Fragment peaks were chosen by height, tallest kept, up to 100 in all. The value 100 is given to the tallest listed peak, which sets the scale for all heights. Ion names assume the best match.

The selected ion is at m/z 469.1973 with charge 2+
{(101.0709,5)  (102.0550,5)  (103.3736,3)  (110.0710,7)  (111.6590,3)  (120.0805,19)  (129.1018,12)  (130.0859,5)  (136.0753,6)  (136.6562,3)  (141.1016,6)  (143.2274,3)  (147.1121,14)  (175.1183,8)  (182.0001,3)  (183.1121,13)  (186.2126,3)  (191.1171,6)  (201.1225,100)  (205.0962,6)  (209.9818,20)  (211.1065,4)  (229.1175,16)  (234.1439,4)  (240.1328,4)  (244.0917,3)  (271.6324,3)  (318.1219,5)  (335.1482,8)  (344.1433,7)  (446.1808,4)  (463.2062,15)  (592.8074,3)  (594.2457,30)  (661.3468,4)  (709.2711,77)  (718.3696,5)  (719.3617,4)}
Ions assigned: 175.1183 = y1 +R | 335.1482 = y2 +C(cam) | 463.2062 = y3 +Q | 594.2457 = y4 +M | 709.2711 = y5 +D | 229.1175 = b2 +DL | 344.1433 = b3 +D | 318.1219 = y2-NH3 | 446.1808 = y3-NH3 | 211.1065 = b2-H2O | 201.1225 = a2 | 101.0709 = immonium Q
Sequence: DLDMQC(cam)R (near certain)
Chemical formula: C35H60N12O14S2
Precursor error: +0.8 ppm
Intensity explained: 63%
Bond coverage: 5 of 6
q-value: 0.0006
Protein match: Calponin-1-like (LOC116302596, A0A6P8ILU0)
Protein positions: 32-38
Observed mass: 936.380 Da
Residues the ladder does not order: D1-L2

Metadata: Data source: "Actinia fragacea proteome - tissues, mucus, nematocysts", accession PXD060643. Source organism: Actinia fragacea. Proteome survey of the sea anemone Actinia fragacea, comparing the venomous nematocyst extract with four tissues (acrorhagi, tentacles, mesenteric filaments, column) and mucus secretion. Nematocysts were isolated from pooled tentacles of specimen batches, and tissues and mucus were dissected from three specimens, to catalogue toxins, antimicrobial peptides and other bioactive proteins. The sample: extract: SDT buffer protein extract, trypsin digest. Protease used: trypsin. These spectra were measured on Q Exactive HF.